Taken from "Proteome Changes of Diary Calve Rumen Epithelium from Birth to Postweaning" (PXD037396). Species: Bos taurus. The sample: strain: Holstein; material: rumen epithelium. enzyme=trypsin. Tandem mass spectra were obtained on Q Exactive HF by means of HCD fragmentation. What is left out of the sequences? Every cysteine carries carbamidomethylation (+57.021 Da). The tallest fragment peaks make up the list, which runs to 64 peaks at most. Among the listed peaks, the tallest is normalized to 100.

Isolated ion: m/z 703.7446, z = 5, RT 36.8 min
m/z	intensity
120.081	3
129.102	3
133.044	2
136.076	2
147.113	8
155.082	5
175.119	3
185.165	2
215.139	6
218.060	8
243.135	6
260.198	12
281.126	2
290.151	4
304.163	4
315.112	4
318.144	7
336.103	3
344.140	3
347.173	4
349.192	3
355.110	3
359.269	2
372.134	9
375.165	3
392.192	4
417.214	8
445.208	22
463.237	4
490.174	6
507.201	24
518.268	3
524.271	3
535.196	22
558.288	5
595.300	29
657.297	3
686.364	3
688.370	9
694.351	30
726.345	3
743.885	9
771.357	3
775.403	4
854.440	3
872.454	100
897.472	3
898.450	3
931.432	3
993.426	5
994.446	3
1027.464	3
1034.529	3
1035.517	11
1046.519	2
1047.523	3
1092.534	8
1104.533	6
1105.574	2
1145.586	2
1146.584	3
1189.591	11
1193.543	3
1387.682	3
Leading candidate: IESSSSHVAEGQTLDLNCVVPGQAHAQVTWHR at M+1 (0.75) or IESSSSHVAEGQTLDLN[+0.9840]CVVPGQAHAQVTWHR (0.10)
The extra dalton could be deamidation or an isotope peak.
Annotated peaks (best match):
120.081	3	?
129.102	3	?
133.044	2	imm(C(cam))
136.076	2	?
147.113	8	?
155.082	5	?
175.119	3	y1
185.165	2	?
215.139	6	a2
218.060	8	?
243.135	6	b2
260.198	12	?
281.126	2	?
290.151	4	?
304.163	4	?
315.112	4	?
318.144	7	?
336.103	3	?
344.140	3	?
347.173	4	?
349.192	3	?
355.110	3	?
359.269	2	?
372.134	9	?
375.165	3	?
392.192	4	?
417.214	8	?
445.208	22	?
463.237	4	y12+++
490.174	6	?
507.201	24	?
518.268	3	?
524.271	3	?
535.196	22	?
558.288	5	?
595.300	29	?
657.297	3	b13++
686.364	3	?
688.370	9	?
694.351	30	y12++
726.345	3	?
743.885	9	y13++
771.357	3	b15++
775.403	4	?
854.440	3	?
872.454	100	?
897.472	3	y7
898.450	3	?
931.432	3	?
993.426	5	?
994.446	3	?
1027.464	3	b10
1034.529	3	y8
1035.517	11	y18-H2O++
1046.519	2	?
1047.523	3	?
1092.534	8	y19-NH3++
1104.533	6	?
1105.574	2	y9
1145.586	2	?
1146.584	3	?
1189.591	11	?
1193.543	3	?
1387.682	3	y12